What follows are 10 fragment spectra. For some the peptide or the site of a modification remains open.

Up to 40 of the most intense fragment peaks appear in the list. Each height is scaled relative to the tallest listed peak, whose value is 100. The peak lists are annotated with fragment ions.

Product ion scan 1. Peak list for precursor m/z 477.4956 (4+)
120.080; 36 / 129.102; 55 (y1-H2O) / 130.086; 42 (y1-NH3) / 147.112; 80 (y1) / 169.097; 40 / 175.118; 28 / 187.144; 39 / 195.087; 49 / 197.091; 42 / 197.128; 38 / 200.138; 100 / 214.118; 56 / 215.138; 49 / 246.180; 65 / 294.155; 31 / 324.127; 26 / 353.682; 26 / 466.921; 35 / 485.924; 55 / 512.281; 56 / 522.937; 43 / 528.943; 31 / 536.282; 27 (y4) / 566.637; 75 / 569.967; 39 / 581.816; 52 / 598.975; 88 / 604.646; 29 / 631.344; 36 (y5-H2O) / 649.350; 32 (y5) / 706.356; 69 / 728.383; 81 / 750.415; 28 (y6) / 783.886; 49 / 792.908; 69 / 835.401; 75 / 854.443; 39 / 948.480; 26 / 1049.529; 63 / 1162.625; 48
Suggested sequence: EVPEMLC[Carbamidomethyl]GKITLELM[Oxidation]K (0.80)

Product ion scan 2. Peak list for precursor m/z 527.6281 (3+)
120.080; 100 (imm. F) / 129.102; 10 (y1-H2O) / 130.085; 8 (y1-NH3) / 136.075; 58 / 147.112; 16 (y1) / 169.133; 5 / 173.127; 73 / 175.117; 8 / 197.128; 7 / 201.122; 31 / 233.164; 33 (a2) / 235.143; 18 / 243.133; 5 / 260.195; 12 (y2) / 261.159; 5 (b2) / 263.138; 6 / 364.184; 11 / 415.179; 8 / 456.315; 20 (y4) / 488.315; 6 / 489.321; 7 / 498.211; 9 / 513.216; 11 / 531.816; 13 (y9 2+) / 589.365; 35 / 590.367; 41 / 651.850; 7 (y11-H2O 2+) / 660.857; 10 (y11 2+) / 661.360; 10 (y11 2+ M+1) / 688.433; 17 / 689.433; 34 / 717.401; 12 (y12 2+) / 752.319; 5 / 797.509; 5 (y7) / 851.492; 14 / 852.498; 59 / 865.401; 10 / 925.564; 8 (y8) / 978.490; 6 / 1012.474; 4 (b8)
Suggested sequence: FLEEHQDLLPVIK (0.99)
Theoretical neutral mass: 1579.8610 Da
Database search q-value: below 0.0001
Protein match: non-specific serine/threonine protein kinase (CELE_F39F10.3, Q20192)
Residues: 238-250
Stretches of unproven order: D7-L8, P10-V11

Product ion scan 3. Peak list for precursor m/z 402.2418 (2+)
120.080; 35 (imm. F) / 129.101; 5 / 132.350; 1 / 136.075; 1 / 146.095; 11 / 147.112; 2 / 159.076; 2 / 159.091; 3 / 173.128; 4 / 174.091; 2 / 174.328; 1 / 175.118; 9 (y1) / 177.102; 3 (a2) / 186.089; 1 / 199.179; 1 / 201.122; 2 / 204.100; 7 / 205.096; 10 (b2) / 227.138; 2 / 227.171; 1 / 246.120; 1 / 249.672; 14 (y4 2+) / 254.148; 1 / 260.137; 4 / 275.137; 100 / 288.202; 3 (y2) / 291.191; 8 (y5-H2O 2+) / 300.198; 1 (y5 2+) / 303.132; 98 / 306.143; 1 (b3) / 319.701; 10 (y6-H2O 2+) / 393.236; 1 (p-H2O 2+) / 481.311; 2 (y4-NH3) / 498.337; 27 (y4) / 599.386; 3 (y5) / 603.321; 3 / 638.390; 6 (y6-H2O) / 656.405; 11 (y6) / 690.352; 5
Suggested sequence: FGTPLLR (0.98)
Theoretical neutral mass: 802.4701 Da
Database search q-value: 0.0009
Protein match: C2H2-type domain-containing protein (attf-3, G4S460)
Residues: 481-487
Stretches of unproven order: P4-L5

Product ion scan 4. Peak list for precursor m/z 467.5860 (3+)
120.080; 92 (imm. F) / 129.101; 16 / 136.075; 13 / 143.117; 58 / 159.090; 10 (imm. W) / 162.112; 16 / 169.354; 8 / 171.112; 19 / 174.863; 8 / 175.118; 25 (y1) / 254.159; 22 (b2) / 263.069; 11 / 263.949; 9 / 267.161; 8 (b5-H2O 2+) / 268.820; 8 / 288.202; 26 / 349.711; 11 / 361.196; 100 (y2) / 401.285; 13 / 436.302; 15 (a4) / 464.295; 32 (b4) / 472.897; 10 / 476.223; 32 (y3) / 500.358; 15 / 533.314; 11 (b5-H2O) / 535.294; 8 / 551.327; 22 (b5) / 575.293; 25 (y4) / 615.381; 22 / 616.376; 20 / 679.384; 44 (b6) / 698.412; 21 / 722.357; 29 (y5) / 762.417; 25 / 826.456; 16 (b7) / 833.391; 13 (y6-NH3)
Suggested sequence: RPPLSQFVDWR (0.99)
Theoretical neutral mass: 1399.7361 Da
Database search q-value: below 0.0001
Protein match: Liprin-beta homolog (hlb-1, Q94071)
Residues: 689-699
Stretches of unproven order: R1-P2, P3-L4

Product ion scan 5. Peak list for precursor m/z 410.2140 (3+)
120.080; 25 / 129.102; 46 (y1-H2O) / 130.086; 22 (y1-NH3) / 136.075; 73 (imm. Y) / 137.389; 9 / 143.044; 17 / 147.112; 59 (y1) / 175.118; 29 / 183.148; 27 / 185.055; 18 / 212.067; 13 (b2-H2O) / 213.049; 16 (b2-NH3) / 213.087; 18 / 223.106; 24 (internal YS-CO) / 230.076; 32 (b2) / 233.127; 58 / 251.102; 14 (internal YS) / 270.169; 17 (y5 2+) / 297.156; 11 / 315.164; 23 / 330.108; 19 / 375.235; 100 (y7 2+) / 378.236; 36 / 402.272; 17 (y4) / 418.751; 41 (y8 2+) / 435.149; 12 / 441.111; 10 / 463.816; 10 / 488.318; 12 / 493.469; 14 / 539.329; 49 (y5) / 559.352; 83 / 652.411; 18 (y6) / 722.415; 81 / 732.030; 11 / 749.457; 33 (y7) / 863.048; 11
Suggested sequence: DNYSPLHIAAK (0.99)
Theoretical neutral mass: 1227.6248 Da
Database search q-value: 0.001
Protein match: AO13 ankyrin (unc-44, Q17343)
Residues: 523-533
Stretches of unproven order: D1-N2, I8-A10

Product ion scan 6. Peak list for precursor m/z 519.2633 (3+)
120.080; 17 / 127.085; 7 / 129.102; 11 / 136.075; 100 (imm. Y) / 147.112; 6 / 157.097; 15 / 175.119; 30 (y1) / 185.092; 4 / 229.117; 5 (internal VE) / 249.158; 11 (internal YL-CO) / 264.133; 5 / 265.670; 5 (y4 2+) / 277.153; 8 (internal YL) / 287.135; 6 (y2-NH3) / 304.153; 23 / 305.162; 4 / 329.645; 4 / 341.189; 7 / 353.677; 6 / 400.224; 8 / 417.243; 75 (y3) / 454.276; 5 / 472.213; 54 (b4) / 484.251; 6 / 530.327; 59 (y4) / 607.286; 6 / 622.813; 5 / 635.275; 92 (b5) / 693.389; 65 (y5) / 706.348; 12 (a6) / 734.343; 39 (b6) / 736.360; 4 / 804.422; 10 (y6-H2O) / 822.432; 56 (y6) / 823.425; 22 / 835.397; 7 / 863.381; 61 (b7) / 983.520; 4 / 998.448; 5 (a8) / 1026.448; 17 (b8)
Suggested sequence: AREDYVEYLIER (0.99)
Theoretical neutral mass: 1554.7678 Da
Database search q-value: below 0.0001
Protein match: Pre-mRNA-splicing factor SYF1 (syf-1, P91175)
Residues: 186-197
Stretches of unproven order: A1-D4, I10-E11

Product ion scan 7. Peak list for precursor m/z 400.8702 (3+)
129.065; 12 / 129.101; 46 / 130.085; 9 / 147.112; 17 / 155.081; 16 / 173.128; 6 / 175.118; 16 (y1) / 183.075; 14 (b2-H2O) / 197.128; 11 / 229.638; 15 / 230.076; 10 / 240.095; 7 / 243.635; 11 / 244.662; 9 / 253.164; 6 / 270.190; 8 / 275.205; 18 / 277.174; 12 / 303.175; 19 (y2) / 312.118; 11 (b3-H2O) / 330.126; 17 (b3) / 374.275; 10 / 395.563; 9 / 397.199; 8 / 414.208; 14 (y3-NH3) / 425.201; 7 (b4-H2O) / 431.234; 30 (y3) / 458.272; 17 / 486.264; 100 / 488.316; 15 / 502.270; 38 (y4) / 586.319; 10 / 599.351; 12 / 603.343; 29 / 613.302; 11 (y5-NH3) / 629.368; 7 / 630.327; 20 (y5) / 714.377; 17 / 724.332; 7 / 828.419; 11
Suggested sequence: EAEIQQAQQR (0.99)
Theoretical neutral mass: 1199.5895 Da
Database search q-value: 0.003
Protein match: Importin N-terminal domain-containing protein (xpo-1, Q23089)
Residues: 1052-1061
Stretches of unproven order: E1-E3, I4-Q5

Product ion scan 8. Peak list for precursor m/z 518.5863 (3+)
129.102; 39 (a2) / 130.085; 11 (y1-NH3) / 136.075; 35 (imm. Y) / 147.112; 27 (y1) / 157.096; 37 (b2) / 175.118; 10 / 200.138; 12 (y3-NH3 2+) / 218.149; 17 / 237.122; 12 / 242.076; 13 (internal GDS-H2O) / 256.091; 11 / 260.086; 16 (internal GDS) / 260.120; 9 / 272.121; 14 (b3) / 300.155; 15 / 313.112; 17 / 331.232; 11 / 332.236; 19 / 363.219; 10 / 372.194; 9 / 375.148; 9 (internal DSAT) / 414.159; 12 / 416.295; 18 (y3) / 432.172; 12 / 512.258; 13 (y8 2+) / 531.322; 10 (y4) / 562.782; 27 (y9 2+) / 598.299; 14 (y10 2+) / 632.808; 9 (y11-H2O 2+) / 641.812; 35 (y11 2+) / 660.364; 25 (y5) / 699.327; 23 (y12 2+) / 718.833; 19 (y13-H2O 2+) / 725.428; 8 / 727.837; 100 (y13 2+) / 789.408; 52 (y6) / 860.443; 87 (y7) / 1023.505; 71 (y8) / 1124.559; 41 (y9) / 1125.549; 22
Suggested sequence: VGDSATYAEEDRIK (0.99)
Theoretical neutral mass: 1552.7369 Da
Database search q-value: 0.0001
Protein match: Histidine kinase/HSP90-like ATPase domain-containing protein (hsp-75, Q2L6Y6)
Residues: 214-227
Stretches of unproven order: R12-I13

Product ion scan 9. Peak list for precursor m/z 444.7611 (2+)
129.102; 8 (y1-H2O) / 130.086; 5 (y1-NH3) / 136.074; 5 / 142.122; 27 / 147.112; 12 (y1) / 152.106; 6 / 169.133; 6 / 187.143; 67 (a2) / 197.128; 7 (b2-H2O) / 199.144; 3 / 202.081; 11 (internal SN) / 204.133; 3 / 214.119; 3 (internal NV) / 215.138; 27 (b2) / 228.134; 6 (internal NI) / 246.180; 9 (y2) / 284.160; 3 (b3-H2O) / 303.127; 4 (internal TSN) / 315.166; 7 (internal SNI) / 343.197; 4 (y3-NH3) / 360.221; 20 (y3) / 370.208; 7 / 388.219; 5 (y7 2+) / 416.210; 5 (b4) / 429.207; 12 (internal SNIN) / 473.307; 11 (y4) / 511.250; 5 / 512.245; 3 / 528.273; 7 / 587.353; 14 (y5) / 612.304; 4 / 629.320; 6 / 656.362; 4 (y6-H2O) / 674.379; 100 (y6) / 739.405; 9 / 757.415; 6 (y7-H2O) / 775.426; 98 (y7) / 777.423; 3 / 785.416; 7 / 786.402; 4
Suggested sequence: ITSNINVK (0.99)
Theoretical neutral mass: 887.5076 Da
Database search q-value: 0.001
Protein match: Ell-associated factor Eaf (eaf-1, Q9TXQ9)
Residues: 104-111
Stretches of unproven order: none

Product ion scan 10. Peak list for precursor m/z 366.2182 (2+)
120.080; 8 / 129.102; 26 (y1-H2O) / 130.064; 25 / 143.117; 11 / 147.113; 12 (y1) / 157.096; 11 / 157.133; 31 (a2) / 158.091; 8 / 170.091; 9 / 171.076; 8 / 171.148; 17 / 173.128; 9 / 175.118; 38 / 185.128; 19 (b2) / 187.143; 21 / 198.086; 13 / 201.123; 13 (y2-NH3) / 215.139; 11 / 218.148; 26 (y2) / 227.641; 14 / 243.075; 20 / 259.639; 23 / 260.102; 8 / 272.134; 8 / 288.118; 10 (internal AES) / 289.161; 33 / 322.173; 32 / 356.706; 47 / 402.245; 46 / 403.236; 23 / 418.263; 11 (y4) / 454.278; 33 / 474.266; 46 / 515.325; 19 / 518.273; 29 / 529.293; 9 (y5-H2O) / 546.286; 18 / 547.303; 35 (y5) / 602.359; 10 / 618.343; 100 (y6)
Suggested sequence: IAESIAK (0.99)
Theoretical neutral mass: 730.4225 Da
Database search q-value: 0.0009
Protein match: DNA replication licensing factor mcm-5 (mcm-5, Q21902)
Residues: 643-649
Stretches of unproven order: S4-I5

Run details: Species: Caenorhabditis elegans. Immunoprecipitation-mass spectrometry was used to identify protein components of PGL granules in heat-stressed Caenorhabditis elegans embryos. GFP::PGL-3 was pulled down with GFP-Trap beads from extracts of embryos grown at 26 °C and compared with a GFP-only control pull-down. Embryo extracts incubated with GFP-Trap beads, washed, boiled in SDS buffer, SDS-PAGE and in-gel digestion; nanoLC (C18, 73-min gradient) on Orbitrap Exploris 480 with FAIMS Pro (CV -45/-65), DDA, label-free quantification. The sample: material: embryos; treatment: heat stress (26 °C); extract: GFP-Trap immunoprecipitation. Peptides were produced with trypsin as the protease. Fragmentation by HCD; spectra measured on Orbitrap Exploris 480.